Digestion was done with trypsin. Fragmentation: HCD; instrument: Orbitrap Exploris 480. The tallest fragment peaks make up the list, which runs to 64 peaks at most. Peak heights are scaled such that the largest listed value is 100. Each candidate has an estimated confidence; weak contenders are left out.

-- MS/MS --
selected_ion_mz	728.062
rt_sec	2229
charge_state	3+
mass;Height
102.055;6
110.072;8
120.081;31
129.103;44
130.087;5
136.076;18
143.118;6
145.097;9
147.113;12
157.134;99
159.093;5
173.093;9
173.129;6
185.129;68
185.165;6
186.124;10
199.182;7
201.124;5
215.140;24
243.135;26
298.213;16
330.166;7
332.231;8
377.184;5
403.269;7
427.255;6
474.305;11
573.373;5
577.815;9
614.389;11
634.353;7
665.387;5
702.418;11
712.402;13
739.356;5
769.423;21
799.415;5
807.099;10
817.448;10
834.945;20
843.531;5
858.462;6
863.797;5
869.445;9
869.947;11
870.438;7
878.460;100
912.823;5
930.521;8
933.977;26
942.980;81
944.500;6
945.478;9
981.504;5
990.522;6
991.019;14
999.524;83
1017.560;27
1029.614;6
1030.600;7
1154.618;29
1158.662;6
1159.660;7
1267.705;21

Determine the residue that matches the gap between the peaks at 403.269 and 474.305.
The two peaks differ by 71.036; this matches alanine (A), residue mass 71.037.

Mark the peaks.
- 147.11: y_1
- 332.23: y_3
- 403.27: y_4
- 474.31: y_5
- 573.37: y_6
- 702.42: y_7
- 817.45: y_8
- 930.52: y_9
- 1017.56: y_10
- 1154.62: y_11
- 577.82: y_11++
- 1267.71: y_12
- 634.35: y_12++
- 712.40: y_14++
- 769.42: y_15++
- 834.95: y_16++
- 878.46: y_17++
- 942.98: y_18++
- 999.52: y_19++
- 185.13: b_2
- 298.21: b_3
- 427.26: b_4
- 129.10: y_1-H2O
- 130.09: y_1-NH3
- 869.95: y_17-NH3++
- 933.98: y_18-H2O++
- 990.52: y_19-H2O++
- 991.02: y_19-NH3++
- 945.48: b_19-H2O++
- 157.13: a_2
- 173.13: SI-CO internal
- 186.12: GK internal
- 201.12: SI internal
- 215.14: IE-CO internal
- 243.14: IE internal
- 330.17: IES internal
- 102.06: imm(E)
- 110.07: imm(H)

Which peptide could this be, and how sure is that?
1. AIIESMNGVIHSIDEVAAGKK [confident, 99%]

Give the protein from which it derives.
DUF211 domain-containing protein (MMP0429, Q6M042, Methanococcus maripaludis), residues 65 to 85.

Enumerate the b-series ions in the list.
b2, b3 and b4.

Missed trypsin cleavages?
After K20; 1 in total.

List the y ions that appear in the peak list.
y1, y3, y4, y5, y6, y7, y8, y9, y10, y11, y12, y14, y15, y16, y17, y18 and y19.